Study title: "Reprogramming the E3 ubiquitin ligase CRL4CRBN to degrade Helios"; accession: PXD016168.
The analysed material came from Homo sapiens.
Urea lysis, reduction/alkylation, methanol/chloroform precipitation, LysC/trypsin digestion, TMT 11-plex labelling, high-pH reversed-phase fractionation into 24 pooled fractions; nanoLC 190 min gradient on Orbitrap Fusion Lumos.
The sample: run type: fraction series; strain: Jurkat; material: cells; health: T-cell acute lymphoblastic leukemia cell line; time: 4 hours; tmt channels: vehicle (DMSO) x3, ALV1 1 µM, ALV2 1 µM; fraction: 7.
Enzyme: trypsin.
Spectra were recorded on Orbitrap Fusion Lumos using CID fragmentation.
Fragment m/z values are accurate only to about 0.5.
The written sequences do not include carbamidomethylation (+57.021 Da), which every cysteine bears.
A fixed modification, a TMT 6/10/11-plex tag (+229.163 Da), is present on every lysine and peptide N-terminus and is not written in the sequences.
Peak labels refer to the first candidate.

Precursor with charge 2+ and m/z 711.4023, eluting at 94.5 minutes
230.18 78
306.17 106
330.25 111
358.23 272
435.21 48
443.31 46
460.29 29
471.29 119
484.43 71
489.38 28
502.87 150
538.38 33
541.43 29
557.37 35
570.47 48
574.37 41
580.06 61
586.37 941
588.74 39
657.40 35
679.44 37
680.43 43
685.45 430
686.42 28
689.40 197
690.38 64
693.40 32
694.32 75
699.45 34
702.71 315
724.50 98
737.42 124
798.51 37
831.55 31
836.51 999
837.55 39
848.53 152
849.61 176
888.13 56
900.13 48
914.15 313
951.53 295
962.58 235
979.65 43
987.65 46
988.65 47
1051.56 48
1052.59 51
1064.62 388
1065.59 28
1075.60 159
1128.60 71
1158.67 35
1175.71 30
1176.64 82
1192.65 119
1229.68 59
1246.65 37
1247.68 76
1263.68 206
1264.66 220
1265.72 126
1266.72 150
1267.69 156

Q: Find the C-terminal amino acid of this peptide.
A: Arginine, symbol R.

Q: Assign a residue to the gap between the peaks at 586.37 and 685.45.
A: The peaks are 99.08 apart, matching valine (V) with residue mass 99.07.

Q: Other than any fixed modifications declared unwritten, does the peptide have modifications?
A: Modifications to report: none.

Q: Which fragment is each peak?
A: y4 (460.29) | y5 +N (574.37) | y6 +Y (737.42) | y7 +V (836.51) | y8 +D (951.53) | y9 +L (1064.62) | b1 +Q (358.23) | b2 +L (471.29) | b3 +D (586.37) | b4 +V (685.45) | b5 +Y (848.53) | b6 +N (962.58) | b7 +L (1075.60) | b8 +T (1176.64) | b9 +A (1247.68) | y5-NH3 (557.37) | b5-NH3 (831.55) | b8-H2O (1158.67) | b9-H2O (1229.68) | a4 (657.40) | a1 or y3-NH3 (330.25) | p-H2O++ (702.71) | b4 isotope (686.42) | y7 isotope (837.55) | y9 isotope (1065.59)

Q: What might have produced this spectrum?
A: QLDVYNLTAR
Confidence: 0.99

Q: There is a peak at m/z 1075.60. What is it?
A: What appears at m/z 1075.60 is b7, namely the first 7 residues (QLDVYNL), charge 1+.

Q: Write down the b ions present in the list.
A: b1, b2, b3, b4, b5, b6, b7, b8 and b9.